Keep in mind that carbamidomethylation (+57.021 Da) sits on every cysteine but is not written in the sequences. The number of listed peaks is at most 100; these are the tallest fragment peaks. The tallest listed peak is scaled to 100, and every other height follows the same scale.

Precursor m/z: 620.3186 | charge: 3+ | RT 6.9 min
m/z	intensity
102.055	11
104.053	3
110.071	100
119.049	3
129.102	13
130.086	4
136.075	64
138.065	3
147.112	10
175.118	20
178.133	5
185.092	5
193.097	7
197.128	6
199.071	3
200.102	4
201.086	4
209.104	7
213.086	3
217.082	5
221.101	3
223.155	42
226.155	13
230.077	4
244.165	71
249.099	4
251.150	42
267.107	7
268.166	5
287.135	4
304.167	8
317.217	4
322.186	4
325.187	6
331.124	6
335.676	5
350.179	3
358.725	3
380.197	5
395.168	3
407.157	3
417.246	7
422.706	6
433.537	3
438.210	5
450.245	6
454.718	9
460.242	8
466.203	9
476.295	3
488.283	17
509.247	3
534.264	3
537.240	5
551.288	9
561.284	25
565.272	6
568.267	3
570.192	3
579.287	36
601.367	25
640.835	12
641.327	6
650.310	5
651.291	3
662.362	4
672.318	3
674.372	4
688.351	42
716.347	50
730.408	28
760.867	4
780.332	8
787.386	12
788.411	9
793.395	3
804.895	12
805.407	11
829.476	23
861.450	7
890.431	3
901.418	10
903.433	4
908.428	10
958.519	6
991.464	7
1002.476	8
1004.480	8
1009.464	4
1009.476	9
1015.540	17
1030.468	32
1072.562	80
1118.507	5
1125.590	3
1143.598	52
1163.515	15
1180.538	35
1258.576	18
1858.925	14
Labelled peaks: 175.12 -> y1 +R | 417.25 -> y3 +IE | 488.28 -> y4 +A | 601.37 -> y5 +L | 730.41 -> y6 +E | 829.48 -> y7 +V | 958.52 -> y8 +E | 1015.54 -> y9 +G | 1072.56 -> y10 +G | 1143.60 -> y11 +A | 640.84 -> y12 2+ +H | 804.90 -> y15 2+ +AQE | 861.45 -> y16 2+ +L | 251.15 -> b2 +HL | 322.19 -> b3 +A | 450.25 -> b4 +Q | 579.29 -> b5 +E | 716.35 -> b6 +H | 787.39 -> b7 +A | 422.71 -> b8 2+ +G | 901.42 -> b9 +G | 1030.47 -> b10 +E | 565.27 -> b11 2+ +V | 1258.58 -> b12 +E | 287.14 -> y2-NH3 | 1125.59 -> y11-H2O | 760.87 -> y14-NH3 2+ | 223.16 -> a2 | 688.35 -> a6 | 1002.48 -> a10 | 200.10 -> int AQ | 209.10 -> int HA | 249.10 -> int EH-H2O | 267.11 -> int EH | 395.17 -> int QEH | 466.20 -> int AQEH | 102.06 -> imm(E) | 110.07 -> imm(H)
Candidate sequences: {"HLAQEHAGGEVELAIER": "99%"}
Chemical formula: C79H127N25O27
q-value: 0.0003
Order not fixed by the main ion series: I15-E16

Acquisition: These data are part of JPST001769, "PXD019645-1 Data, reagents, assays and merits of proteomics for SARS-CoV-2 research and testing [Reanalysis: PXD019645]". The protease used was trypsin. MS/MS acquired on Orbitrap Fusion Lumos.